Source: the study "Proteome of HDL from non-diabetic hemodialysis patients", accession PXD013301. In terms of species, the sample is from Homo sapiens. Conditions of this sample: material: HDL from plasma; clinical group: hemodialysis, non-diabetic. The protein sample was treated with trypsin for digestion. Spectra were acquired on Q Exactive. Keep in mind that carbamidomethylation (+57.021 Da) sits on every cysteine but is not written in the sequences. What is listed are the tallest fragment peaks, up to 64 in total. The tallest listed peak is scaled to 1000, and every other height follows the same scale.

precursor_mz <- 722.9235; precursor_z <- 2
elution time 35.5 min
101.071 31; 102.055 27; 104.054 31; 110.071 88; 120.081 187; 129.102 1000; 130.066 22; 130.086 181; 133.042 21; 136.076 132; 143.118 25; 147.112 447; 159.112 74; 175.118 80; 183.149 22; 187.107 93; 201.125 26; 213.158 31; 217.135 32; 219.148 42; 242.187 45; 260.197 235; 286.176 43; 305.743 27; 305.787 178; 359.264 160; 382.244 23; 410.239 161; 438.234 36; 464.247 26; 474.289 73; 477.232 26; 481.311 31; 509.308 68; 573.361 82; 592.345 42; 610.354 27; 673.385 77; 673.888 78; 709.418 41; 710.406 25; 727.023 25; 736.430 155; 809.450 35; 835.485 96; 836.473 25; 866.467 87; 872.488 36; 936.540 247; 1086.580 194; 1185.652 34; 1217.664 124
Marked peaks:
* 129.10 = y1-H2O
* 130.09 = y1-NH3
* 136.08 = immonium Y
* 147.11 = y1
* 201.13 = TV internal
* 213.16 = VL internal
* 242.19 = y2-H2O
* 260.20 = y2
* 286.18 = LAT internal
* 359.26 = y3
* 410.24 = KD(-18.01)LA internal
* 474.29 = y4
* 477.23 = VYVD internal
* 481.31 = a5
* 509.31 = b5
* 573.36 = y5
* 592.35 = b6-H2O
* 610.35 = b6
* 673.39 = y12++
* 673.89 = y12++ isotope
* 709.42 = b7
* 736.43 = y6
* 835.49 = y7
* 872.49 = b8
* 936.54 = y8
* 1086.58 = b10
* 1185.65 = b11
* 1217.66 = y11
First choice: VKD(-18.01)LATVYVDVLK
Match probability: 0.85
Could also be: anything else, probability 0.15
Modifications: dehydration on D3; Molecular formula: C68H113N15O19; Precursor mass error: -0.9 ppm; Explained intensity: 76%; Backbone bonds with an ion: 10 of 12; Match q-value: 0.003; Protein match: Apolipoprotein A-I (APOA1, P02647); Protein positions: 35-47; Measured neutral mass: 1443.832 Da; Residues whose order the peaks leave open: D3-A5